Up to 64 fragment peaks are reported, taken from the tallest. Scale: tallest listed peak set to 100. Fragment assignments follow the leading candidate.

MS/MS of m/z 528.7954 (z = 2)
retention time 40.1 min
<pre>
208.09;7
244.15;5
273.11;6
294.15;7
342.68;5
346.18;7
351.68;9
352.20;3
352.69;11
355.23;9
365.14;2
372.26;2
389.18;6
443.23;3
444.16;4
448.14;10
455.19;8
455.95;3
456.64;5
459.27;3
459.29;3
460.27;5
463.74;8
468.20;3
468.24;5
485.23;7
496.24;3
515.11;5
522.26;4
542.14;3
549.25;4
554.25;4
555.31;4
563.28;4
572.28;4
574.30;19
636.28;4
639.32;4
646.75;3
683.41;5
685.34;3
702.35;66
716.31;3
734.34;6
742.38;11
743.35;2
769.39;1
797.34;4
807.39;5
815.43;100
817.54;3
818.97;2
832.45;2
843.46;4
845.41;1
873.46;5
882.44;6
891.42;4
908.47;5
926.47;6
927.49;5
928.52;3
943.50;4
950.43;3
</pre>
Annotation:
346.18  y3
459.27  y4
574.30  y5
702.35  y6
351.68  y6²⁺
815.43  y7
943.50  y8
355.23  b3
685.34  y6-NH3
342.68  y6-H2O²⁺
926.47  y8-NH3
463.74  y8-NH3²⁺
485.23  QLQD internal
Proposed peptides:
1. IQLQDLGNR | confident
Modified residues: none; Elemental formula: C44H77N15O15; Calculated monoisotopic mass: 1055.5724 Da; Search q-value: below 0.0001; Protein: Octanoyltransferase (lipB, A5FIL6); Residues: 5-13; Measured neutral mass: 1055.576 Da; Stretches of unproven order: G7-R9

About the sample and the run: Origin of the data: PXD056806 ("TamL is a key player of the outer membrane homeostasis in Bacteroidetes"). Sample origin: Flavobacterium johnsoniae. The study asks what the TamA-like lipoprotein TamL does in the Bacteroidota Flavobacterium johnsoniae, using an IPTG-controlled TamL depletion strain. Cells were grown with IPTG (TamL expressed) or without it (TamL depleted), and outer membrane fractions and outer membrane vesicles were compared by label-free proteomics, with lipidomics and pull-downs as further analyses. Conditions of this sample: medium: CYE medium. Proteolysis: trypsin. The mass spectrometer was timsTOF Pro.